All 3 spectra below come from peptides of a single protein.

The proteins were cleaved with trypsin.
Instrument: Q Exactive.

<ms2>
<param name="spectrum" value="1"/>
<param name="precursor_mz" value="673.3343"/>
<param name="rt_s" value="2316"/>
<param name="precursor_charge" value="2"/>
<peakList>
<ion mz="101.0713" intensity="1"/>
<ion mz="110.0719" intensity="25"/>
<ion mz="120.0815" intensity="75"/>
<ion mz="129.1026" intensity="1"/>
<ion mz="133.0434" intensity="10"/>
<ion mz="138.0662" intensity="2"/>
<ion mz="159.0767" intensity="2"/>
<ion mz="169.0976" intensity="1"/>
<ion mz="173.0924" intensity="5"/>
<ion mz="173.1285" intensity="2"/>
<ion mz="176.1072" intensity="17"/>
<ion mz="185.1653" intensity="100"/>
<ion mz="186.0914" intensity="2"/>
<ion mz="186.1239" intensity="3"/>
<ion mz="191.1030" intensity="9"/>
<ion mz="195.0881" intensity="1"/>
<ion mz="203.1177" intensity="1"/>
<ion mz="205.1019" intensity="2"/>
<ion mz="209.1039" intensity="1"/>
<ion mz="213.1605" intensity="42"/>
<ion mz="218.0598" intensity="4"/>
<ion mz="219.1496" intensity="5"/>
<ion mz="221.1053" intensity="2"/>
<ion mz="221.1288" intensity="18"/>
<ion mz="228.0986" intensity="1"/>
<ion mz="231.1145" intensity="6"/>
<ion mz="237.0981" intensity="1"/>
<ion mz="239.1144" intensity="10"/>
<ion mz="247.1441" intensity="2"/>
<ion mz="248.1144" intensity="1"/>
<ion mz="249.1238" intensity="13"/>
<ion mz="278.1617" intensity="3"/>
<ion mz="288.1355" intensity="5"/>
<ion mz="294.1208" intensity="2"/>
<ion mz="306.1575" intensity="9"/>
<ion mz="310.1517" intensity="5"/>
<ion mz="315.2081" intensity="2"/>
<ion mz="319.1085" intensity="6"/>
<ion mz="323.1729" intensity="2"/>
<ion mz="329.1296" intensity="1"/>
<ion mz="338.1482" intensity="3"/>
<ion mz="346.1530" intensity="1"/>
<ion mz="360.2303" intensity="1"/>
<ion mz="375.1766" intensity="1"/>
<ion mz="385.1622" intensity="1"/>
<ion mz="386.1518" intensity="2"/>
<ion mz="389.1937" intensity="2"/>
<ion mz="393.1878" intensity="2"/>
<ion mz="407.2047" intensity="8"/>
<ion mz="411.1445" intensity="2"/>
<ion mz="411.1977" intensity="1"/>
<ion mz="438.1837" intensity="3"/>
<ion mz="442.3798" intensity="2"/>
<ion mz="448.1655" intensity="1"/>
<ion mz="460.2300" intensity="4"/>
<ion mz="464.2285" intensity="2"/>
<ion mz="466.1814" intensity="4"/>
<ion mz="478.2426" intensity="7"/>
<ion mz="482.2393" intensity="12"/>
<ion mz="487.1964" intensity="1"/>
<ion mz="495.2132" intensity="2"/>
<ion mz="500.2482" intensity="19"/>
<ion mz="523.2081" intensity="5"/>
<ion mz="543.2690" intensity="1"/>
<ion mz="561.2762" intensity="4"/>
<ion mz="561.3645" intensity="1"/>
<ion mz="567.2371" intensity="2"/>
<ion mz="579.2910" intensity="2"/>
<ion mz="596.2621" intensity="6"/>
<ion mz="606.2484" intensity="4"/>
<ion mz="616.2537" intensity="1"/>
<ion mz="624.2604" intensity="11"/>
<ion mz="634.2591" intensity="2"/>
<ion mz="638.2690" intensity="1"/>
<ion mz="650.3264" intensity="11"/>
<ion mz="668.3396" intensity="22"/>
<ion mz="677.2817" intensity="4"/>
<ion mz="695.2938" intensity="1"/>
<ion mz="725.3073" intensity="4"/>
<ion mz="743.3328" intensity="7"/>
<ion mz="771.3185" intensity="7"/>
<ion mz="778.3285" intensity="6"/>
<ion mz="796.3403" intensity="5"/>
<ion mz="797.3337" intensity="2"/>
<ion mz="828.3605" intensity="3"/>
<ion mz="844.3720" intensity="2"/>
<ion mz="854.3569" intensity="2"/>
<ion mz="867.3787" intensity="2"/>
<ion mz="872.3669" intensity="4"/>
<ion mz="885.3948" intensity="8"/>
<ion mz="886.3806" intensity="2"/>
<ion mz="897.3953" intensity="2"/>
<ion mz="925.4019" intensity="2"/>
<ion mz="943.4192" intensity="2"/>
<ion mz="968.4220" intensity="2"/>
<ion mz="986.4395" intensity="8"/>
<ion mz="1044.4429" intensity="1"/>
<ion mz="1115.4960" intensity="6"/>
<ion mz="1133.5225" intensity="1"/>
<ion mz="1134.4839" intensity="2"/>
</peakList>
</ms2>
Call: LVFTGC(cam)PAHTATA (0.99)
Identified fragments: imm H 110.0719; imm F 120.0815; imm C(cam) 133.0434; TG internal 159.0767; PA internal 169.0976; y2-H2O 173.0924; a2 185.1653; y2 191.1030; AH internal 209.1039; b2 213.1605; GC(cam) internal 218.0598; VF-CO internal 219.1496; HT-H2O internal 221.1053; FT-CO internal 221.1288; FT-H2O internal 231.1145; HT internal 239.1144; VF internal 247.1441; FT internal 249.1238; PAH internal 306.1575; AHT internal 310.1517; TGC(cam) internal 319.1085; C(cam)PA internal 329.1296; b3 360.2303; GC(cam)PA internal 386.1518; PAHT internal 407.2047; HTAT internal 411.1977; PAHTA internal 478.2426; y5-H2O 482.2393; y5 500.2482; PAHTAT internal 579.2910; y7-H2O 650.3264; y7 668.3396; y8 828.3605; y9-H2O 867.3787; y9 885.3948; y10-H2O 968.4220; y10 986.4395; y11-H2O 1115.4960; y11 1133.5225

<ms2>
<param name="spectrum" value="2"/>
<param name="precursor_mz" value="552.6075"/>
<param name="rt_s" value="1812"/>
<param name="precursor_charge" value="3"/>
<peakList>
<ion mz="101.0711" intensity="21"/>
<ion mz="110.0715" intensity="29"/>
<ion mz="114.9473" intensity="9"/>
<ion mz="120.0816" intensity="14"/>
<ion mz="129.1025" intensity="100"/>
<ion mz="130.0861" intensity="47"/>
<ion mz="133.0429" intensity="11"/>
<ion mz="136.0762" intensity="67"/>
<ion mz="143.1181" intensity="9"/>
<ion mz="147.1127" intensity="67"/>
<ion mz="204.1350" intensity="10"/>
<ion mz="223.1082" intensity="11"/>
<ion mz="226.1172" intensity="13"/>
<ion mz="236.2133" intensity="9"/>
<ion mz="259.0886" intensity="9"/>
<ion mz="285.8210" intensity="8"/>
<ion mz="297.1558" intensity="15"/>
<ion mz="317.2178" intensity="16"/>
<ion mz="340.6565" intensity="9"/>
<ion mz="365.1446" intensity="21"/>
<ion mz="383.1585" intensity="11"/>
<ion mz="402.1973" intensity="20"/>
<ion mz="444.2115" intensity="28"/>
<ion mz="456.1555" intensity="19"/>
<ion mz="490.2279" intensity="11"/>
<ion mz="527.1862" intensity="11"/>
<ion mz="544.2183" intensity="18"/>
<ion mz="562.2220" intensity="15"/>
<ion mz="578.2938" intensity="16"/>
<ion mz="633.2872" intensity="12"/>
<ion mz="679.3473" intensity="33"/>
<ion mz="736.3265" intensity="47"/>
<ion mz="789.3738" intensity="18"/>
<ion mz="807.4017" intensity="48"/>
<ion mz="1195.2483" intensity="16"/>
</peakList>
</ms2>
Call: DKASYNGIQTC(cam)TAVK (0.99)
Identified fragments: imm Q 101.0711; y1-H2O 129.1025; y1-NH3 130.0861; imm C(cam) 133.0429; imm Y 136.0762; y1 147.1127; b2-H2O 226.1172; b3-H2O 297.1558; y3 317.2178; SYN internal 365.1446; b4 402.1973; y5 578.2938; y6 679.3473; b7 736.3265; y7 807.4017

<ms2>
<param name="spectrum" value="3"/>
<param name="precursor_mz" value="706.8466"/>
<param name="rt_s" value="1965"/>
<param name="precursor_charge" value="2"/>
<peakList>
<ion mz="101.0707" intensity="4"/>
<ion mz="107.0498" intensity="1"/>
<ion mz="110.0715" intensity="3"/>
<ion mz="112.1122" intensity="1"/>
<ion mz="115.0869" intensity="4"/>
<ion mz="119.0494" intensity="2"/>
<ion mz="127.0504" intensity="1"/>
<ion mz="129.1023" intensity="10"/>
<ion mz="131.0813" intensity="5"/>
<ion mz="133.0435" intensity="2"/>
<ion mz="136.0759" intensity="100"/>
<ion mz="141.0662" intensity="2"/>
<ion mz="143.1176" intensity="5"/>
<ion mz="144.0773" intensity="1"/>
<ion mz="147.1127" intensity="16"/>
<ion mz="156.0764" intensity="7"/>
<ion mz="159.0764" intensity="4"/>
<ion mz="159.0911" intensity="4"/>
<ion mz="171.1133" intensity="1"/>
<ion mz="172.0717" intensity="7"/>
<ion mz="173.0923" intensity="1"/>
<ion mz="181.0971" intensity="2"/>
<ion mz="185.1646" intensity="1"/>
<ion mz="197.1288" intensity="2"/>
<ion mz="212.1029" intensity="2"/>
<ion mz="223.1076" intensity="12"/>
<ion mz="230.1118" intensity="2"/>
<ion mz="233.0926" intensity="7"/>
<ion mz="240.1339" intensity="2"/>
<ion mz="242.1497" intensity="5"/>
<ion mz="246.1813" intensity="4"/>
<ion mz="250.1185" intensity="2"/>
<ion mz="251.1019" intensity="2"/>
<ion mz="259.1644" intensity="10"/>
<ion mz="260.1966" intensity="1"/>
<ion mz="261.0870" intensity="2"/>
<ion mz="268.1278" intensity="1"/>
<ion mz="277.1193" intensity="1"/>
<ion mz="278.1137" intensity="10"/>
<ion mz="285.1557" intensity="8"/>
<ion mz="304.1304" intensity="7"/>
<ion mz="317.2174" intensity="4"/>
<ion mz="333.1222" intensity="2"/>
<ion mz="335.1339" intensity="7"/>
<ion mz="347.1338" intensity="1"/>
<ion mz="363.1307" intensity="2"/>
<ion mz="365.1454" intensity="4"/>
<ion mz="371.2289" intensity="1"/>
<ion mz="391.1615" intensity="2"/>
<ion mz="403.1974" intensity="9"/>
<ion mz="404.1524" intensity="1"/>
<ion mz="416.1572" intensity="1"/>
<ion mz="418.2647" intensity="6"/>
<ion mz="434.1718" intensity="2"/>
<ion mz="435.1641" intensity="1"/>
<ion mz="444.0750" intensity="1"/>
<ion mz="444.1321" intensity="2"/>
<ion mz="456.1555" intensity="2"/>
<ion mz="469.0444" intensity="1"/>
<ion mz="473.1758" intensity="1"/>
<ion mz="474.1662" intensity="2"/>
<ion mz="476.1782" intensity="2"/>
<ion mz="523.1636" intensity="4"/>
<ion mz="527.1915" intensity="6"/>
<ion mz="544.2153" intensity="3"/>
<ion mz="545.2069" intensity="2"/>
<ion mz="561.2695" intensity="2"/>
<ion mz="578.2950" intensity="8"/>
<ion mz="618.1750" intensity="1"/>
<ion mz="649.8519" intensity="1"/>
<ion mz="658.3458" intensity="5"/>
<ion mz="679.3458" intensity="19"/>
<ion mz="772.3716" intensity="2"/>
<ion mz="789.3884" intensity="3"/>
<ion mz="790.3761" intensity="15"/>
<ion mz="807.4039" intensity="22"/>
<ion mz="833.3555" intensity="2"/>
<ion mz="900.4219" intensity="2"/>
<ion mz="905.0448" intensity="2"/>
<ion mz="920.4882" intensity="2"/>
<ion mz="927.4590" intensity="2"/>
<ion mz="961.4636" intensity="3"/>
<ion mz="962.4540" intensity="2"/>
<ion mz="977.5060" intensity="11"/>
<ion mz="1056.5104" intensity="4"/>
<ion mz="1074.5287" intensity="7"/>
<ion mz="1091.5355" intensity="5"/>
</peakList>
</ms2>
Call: ASYNGIQTC(cam)TAVK (0.99)
Identified fragments: imm Q 101.0707; y1-H2O 129.1023; a2 131.0813; imm C(cam) 133.0435; imm Y 136.0759; b2-H2O 141.0662; GI-CO internal 143.1176; NG-CO internal 144.0773; y1 147.1127; b2 159.0764; GI internal 171.1133; NG internal 172.0717; TA internal 173.0923; QT-H2O internal 212.1029; SY-CO internal 223.1076; QT internal 230.1118; SY-H2O internal 233.0926; IQ internal 242.1497; y2 246.1813; YN-CO internal 250.1185; SY internal 251.1019; YN internal 278.1137; NGI internal 285.1557; b3-H2O 304.1304; y3 317.2174; C(cam)TA internal 333.1222; YNG internal 335.1339; SYN-H2O internal 347.1338; TC(cam)T internal 363.1307; SYN internal 365.1454; y4 418.2647; TC(cam)TA internal 434.1718; b5-NH3 476.1782; y5-NH3 561.2695; y5 578.2950; y6 679.3458; y7-H2O 789.3884; y7-NH3 790.3761; y7 807.4039; y8 920.4882; y9 977.5060; y10-NH3 1074.5287

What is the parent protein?
Ion-translocating oxidoreductase complex subunit B (rnfB, A0AAE6IX08, Treponema phagedenis).

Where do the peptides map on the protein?
DKASYNGIQTCTAVK (113-127), ASYNGIQTCTAVK (115-127), LVFTGCPAHTATA (268-280).

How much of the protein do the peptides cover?
Of 280 residues, they cover 28 (10%).